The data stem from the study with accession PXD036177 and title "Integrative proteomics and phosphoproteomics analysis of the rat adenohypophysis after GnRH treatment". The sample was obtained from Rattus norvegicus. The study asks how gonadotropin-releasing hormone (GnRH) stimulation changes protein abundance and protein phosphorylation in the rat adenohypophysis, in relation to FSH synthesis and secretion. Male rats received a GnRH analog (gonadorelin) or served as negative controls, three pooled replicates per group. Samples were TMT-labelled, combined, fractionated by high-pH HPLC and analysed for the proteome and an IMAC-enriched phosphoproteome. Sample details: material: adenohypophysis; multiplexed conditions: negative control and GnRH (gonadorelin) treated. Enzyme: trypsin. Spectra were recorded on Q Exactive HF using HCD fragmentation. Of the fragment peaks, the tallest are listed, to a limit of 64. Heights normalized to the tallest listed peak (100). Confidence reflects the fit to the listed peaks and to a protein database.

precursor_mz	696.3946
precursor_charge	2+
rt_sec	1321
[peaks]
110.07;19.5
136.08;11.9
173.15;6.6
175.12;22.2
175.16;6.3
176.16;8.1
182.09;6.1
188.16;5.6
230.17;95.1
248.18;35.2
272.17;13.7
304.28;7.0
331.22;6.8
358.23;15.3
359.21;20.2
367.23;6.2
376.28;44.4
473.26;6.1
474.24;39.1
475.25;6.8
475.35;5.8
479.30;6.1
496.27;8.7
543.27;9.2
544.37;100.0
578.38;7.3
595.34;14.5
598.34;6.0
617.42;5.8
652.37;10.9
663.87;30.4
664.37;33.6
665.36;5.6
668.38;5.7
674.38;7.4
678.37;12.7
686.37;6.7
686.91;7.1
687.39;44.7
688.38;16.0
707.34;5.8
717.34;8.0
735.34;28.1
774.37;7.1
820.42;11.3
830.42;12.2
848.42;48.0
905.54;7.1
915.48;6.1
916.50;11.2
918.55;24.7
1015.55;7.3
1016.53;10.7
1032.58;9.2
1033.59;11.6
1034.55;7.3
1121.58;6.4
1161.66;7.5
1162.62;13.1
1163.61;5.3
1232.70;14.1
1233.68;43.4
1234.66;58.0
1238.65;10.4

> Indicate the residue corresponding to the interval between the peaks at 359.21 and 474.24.
The gap equals 115.03 and corresponds to aspartate (D), which has a residue mass of 115.03.

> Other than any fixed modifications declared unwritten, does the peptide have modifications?
Yes. To report: a TMT 6/10/11-plex tag on the N-terminus and a TMT 6/10/11-plex tag on K9.

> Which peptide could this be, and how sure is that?
[TMT6plex]-EDSSSIPAK[TMT6plex]
Estimated confidence: 0.99
Could also be: nothing close

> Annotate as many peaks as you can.
376.28,y1
544.37,y3
918.55,y7
1033.59,y8
359.21,b1
474.24,b2
735.34,b5
848.42,b6
1015.55,y8-H2O
543.27,b3-H2O
717.34,b5-H2O
830.42,b6-H2O
331.22,a1
707.34,a5
820.42,a6
687.39,precursor-H2O++
230.17,intact tag

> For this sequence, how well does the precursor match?
Calculated m/z: 696.3928; error: +2.7 ppm.

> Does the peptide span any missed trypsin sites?
Missed cleavages: none.

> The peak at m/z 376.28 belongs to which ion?
The annotation at m/z 376.28 is y1, which stands for the last residue (K), charge 1+.